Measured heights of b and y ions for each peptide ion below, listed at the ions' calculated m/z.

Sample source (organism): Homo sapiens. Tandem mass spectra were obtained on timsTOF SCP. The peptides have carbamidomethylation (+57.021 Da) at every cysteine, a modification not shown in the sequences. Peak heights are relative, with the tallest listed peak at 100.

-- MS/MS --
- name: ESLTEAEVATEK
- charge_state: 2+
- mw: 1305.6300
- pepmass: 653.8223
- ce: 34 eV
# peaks
(1090.5626, 35) (y10)
(977.4786, 41) (y9)
(876.4309, 33) (y8)
(747.3883, 53) (y7)
(676.3512, 45) (y6)
(631.2933, 84) (b6)
(547.3086, 60) (y5)
(448.2402, 96) (y4)
(431.2137, 100) (b4)
(377.2031, 54) (y3)

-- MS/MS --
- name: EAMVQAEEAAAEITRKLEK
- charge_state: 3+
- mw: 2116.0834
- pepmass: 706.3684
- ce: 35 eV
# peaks
(1158.6841, 30) (y10)
(1087.6470, 18) (y9)
(1016.6099, 37) (y8)
(959.0092, 42) (y17^2)
(893.4889, 26) (y16^2)
(887.5673, 14) (y7)
(843.9547, 100) (y15^2)
(779.9254, 41) (y14^2)
(774.4832, 26) (y6)
(744.4069, 76) (y13^2)
(679.8856, 48) (y12^2)
(630.2916, 33) (b6)
(615.3643, 33) (y11^2)
(579.8457, 90) (y10^2)
(559.2545, 8) (b5)
(517.3344, 37) (y4)
(431.1959, 15) (b4)
(389.2395, 34) (y3)
(332.1275, 55) (b3)
(276.1554, 36) (y2)

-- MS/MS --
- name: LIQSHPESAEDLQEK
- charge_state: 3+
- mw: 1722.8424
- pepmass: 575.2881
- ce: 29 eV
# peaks
(1145.5321, 44) (y10)
(1048.4794, 30) (y9)
(919.4367, 24) (y8)
(832.4047, 20) (y7)
(805.8865, 100) (y14^2)
(805.4203, 16) (b7)
(761.3676, 39) (y6)
(749.3444, 22) (y13^2)
(685.3151, 56) (y12^2)
(641.7991, 79) (y11^2)
(632.3250, 36) (y5)
(573.2697, 39) (y10^2)
(517.2980, 62) (y4)
(442.2660, 33) (b4)
(404.2140, 21) (y3)
(403.2138, 71) (b7^2)
(355.2340, 29) (b3)
(276.1554, 31) (y2)
(227.1754, 50) (b2)

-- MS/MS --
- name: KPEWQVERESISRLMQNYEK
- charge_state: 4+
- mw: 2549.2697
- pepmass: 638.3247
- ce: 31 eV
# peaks
(1653.8378, 7) (y13)
(1005.5073, 39) (y16^2)
(891.9438, 7) (y14^2)
(768.4039, 44) (b6)
(669.3355, 36) (b5)
(553.2617, 71) (y4)
(439.2187, 41) (y3)
(406.6840, 100) (y6^2)
(276.1554, 50) (y2)
(226.1550, 95) (b2)

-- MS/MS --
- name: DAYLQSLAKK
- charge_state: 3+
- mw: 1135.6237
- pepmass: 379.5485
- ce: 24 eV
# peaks
(787.5036, 25) (y7)
(674.4196, 43) (y6)
(546.3610, 35) (y5)
(475.7871, 52) (y8^2)
(459.3289, 39) (y4)
(350.1347, 38) (b3)
(346.2449, 100) (y3)

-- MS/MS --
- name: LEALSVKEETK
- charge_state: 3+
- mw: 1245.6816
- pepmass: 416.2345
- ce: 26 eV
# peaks
(1004.5623, 7) (y9)
(933.5251, 100) (y8)
(820.4411, 88) (y7)
(733.4091, 62) (y6)
(634.3406, 59) (y5)
(567.3061, 75) (y10^2)
(506.2457, 68) (y4)
(467.2662, 29) (y8^2)
(410.7242, 89) (y7^2)
(377.2031, 41) (y3)
(371.2289, 71) (b7^2)
(314.1711, 71) (b3)